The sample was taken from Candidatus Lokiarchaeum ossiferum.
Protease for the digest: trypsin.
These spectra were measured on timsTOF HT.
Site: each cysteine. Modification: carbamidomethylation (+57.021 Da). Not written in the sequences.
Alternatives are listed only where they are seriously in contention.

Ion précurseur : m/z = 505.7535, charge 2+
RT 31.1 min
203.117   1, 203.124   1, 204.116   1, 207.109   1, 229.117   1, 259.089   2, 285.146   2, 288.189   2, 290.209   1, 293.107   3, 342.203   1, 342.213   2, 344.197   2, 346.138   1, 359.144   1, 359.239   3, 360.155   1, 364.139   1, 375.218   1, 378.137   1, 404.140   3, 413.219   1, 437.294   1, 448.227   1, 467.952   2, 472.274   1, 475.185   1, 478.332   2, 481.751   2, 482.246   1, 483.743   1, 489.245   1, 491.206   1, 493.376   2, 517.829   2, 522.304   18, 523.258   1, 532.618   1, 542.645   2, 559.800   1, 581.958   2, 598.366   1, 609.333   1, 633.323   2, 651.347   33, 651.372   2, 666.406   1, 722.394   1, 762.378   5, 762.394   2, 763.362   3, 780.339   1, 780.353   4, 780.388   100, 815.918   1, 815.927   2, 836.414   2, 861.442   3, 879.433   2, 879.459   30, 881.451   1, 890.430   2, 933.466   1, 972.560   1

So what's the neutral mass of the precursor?
1009.492 Da, the result of (m/z minus 1.00728) times 2.

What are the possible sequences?
MVEEYALR
Posterior probability: 0.99
Runners-up: nothing close

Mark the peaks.
203.124 (a2), 229.117 (internal-VE), 342.213 (y3-17), 359.239 (y3), 360.155 (b3), 522.304 (y4), 651.347 (y5), 762.378 (y6-18), 763.362 (y6-17), 780.388 (y6), 861.442 (y7-18), 879.459 (y7)

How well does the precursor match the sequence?
Theoretical m/z 505.7524; mass error +2.2 ppm.

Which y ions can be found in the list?
y3, y4, y5, y6 and y7.

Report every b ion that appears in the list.
b3.